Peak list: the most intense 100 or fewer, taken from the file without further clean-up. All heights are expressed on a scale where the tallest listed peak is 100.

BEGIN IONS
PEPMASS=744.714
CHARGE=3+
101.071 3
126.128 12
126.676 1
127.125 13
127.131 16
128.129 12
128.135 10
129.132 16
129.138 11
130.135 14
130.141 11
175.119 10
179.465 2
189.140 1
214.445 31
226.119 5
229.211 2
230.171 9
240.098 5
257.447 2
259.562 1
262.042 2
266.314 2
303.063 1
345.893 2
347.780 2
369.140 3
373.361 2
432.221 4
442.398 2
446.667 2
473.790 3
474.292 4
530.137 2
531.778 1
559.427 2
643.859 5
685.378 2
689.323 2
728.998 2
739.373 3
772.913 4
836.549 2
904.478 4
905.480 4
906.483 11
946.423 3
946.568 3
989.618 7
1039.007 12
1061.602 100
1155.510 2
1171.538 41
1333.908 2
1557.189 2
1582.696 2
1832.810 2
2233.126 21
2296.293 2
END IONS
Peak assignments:
* 1061.602 = b6
* 1171.538 = y9
* 127.131 = tag reporter
* 129.132 = tag reporter
* 130.135 = tag reporter
* 127.125 = tag reporter
* 128.129 = tag reporter
* 126.128 = tag reporter
* 129.138 = tag reporter
* 130.141 = tag reporter
* 128.135 = tag reporter
* 175.119 = y1
* 230.171 = cleaved tag
* 226.119 = internal PQ
* 643.859 = b8++
* 432.221 = y3
* 474.292 = b5++ 13C
* 473.790 = b5++
* 946.423 = y7
* 946.568 = b5
* 101.071 = immonium Q
* 689.323 = y5
Likeliest peptide: (+229.16)-SK(+229.16)SGQDPQQEQEQER
Confidence: highly likely, 90%
Mods: a TMT 6/10/11-plex tag on the N-terminus and a TMT 6/10/11-plex tag on K2
Elemental formula: C85[13C]8H152N26[15N]2O35
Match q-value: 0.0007
Protein: Tether containing UBX domain for GLUT4 (ASPSCR1, Q9BZE9)
Residues: 285-299
Taxon: Homo sapiens
Observed mass: 2231.120 Da

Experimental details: Sample: Homo sapiens. Conditions of this sample: strain: iPSC line with NKX2-1 GFP and SFTPC tdTomato reporters; material: iPSC-derived alveolar epithelial type 2 cells; genotype: doxycycline-inducible KRAS G12D in AAVS1; extract: whole proteome; tmt mix: doxycycline vs vehicle. The enzyme used for digestion was trypsin. Spectra from Q Exactive HF-X. Charge deconvolution was applied to those fragments whose charge was readable.